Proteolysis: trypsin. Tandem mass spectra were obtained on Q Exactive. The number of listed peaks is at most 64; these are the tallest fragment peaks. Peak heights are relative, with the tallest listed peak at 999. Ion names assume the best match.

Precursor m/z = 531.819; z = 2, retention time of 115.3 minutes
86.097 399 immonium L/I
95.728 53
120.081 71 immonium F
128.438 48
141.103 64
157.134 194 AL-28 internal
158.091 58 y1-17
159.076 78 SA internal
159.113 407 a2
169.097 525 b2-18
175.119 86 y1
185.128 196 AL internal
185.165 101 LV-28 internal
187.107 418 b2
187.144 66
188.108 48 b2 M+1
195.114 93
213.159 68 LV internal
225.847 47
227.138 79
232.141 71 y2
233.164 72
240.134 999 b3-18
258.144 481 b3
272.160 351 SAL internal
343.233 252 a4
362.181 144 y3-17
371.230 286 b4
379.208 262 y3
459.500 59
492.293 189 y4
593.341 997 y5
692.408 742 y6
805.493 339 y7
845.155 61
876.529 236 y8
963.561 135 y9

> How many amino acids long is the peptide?
Length: 10 residues.

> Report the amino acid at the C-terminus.
Arginine, written R.

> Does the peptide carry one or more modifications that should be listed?
Modifications to report: none.

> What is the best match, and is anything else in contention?
1. VSALVTIFGR (0.99)